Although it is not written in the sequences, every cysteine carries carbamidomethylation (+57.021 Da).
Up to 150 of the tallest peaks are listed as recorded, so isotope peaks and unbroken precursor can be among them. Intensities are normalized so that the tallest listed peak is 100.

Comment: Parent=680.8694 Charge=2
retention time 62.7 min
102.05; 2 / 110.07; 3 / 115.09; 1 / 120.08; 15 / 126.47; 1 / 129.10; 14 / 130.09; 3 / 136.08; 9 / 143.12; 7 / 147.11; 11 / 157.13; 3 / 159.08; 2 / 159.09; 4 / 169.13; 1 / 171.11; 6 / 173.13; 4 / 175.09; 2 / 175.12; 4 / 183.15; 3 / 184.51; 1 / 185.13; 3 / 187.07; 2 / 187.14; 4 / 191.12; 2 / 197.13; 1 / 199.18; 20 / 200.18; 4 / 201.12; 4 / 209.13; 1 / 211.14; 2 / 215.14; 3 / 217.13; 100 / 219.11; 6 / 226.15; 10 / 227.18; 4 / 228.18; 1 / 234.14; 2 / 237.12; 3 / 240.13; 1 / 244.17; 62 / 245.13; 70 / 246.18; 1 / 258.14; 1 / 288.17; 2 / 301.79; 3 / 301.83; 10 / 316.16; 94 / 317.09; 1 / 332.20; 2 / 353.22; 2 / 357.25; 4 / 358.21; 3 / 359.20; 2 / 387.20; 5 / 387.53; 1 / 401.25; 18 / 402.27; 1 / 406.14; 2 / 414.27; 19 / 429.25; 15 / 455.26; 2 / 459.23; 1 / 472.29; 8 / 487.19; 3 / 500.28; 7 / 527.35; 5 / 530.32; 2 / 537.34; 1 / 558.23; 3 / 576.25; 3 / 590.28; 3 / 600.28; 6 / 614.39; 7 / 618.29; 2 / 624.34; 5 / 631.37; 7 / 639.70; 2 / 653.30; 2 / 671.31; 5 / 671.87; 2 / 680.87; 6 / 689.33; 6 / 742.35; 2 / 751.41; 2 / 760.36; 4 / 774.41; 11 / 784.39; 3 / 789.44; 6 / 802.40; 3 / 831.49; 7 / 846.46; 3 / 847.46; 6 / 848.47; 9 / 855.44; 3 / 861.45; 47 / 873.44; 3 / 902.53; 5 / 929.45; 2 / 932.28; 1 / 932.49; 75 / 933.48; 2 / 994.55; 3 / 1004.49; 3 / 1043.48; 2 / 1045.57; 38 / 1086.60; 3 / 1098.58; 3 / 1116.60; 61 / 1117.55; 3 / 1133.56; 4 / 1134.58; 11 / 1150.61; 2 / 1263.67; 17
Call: PFALASCSIGLPK
Certainty: high
PTMs: only the fixed ones; Mass error: +1.6 ppm; Intensity explained: 76%; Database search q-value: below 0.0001; Species: Sordaria macrospora; Observed mass: 1359.724 Da; Order taken from the database: none
Fragment matches: [(147.11, "y1 +K"), (244.17, "y2 +P"), (357.25, "y3 +L"), (414.27, "y4 +G"), (527.35, "y5 +I"), (614.39, "y6 +S"), (774.41, "y7 +C"), (861.45, "y8 +S"), (932.49, "y9 +A"), (1045.57, "y10 +L"), (1116.60, "y11 +A"), (1263.67, "y12 +F"), (245.13, "b2 +PF"), (316.16, "b3 +A"), (429.25, "b4 +L"), (500.28, "b5 +A"), (1004.49, "b10"), (129.10, "y1-H2O"), (130.09, "y1-NH3"), (226.15, "y2-H2O"), (1098.58, "y11-H2O"), (929.45, "b9-H2O"), (217.13, "a2"), (288.17, "a3"), (401.25, "a4"), (472.29, "a5"), (671.87, "precursor-H2O(2+)"), (680.87, "precursor(2+)"), (143.12, "int. IG-CO"), (157.13, "int. AL-CO"), (159.08, "int. AS"), (171.11, "int. IG"), (173.13, "int. SI-CO"), (185.13, "int. AL"), (191.12, "int. FA-CO"), (201.12, "int. SI"), (219.11, "int. FA"), (240.13, "int. SIG-H2O"), (258.14, "int. SIG"), (332.20, "int. FAL"), (120.08, "immonium F")]
Probable second peptide in the scan: LPTM[+15.9949]LTTDLALR (2+), giving y1 175.12, b2 211.14, b4 459.23, y7 789.44, y8 902.53, y10 1150.61

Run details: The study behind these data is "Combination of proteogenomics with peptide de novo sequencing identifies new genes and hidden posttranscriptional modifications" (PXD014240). Species of origin: Sordaria macrospora. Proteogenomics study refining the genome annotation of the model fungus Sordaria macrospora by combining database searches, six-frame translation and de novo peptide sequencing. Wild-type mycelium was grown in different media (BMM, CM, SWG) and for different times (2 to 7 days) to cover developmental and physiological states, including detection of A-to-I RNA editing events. Sample details: strain: R19027 (wild type); genotype: wild type; genome: PRJNA391581; material: mycelium; time: 7 days; medium: BMM liquid medium; method: trypsin digestion, pH 8. Proteolysis: trypsin.